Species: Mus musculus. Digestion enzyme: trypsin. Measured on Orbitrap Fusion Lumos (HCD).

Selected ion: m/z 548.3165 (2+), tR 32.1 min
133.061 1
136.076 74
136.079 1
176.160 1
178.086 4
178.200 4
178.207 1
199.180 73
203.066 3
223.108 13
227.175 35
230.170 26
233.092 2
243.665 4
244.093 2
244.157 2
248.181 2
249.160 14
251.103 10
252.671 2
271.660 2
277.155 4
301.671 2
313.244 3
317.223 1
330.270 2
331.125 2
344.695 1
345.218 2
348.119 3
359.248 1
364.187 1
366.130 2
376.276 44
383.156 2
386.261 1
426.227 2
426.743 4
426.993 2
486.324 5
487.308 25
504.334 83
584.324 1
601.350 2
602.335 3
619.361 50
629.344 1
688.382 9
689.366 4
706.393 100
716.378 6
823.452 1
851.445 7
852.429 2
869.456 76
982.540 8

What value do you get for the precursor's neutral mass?
Neutral mass: 1094.618 Da; formula: (m/z − 1.00728) × 2.

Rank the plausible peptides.
- ILYSDQK(tmt) (near certain)

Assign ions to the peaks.
136.08 (imm(Y)); 199.18 (a2); 203.07 (internal SD); 223.11 (internal YS-28); 227.18 (b2); 230.17 (cleaved tag); 233.09 (internal YS-18); 244.09 (internal DQ); 249.16 (internal LY-28); 251.10 (internal YS); 277.16 (internal LY); 331.13 (internal SDQ); 344.70 (y4-18^2); 348.12 (internal YSD-18); 359.25 (y1-17); 364.19 (internal LYS); 366.13 (internal YSD); 376.28 (y1); 426.23 (y5-18^2); 486.32 (y2-18); 487.31 (y2-17); 504.33 (y2); 601.35 (y3-18); 602.34 (y3-17); 619.36 (y3); 688.38 (y4-18); 689.37 (y4-17); 706.39 (y4); 851.45 (y5-18); 852.43 (y5-17); 869.46 (y5); 982.54 (y6)

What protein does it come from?
Urocanate hydratase (Uroc1, Q8VC12), residues 511 to 517; the same sequence is also encoded elsewhere (other genes: 1).

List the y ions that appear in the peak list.
y1, y2, y3, y4, y5 and y6.

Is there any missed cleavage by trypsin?
It has none.